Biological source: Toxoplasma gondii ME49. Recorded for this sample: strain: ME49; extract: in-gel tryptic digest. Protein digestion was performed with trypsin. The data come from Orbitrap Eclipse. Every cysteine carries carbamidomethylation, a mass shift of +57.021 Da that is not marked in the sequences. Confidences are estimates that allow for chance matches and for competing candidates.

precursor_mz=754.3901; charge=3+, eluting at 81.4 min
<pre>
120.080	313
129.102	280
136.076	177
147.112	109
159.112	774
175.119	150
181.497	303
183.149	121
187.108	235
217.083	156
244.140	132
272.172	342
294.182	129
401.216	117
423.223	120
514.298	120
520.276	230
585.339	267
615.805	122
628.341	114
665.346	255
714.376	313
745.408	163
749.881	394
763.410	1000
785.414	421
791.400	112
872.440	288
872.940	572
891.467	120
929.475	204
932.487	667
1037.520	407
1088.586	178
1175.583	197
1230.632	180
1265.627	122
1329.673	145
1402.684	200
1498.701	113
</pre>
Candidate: SRPPPLDPPESGVFAEALEPR
Estimated confidence: 99%
Other contenders: none
Mods: none
Chemical formula: C101H157N27O32
Theoretical neutral mass: 2260.1488 Da
Error: -0.1 ppm
Bonds covered: 13 of 20
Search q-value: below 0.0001
Source protein: Uncharacterized protein (TGME49_232080, S8GK56)
Residues: 2114-2134
Precursor neutral mass: 2260.148 Da
Residues the ladder does not order: S1-R2, P3-D7, P8-E10
Interpreted peaks: 120.08 is immonium F, 175.12 is y1, 217.08 is internal ES, 244.14 is b2, 272.17 is y2, 401.22 is y3, 423.22 is internal PPLD, 514.30 is y4, 520.28 is internal PPPLD, 585.34 is y5, 615.81 is b12++, 665.35 is b13++, 714.38 is y6, 745.41 is b7-H2O, 749.88 is y14++, 763.41 is b7, 785.41 is y7, 932.49 is y8, 1088.59 is y10, 1175.58 is y11, 1230.63 is b12, 1329.67 is b13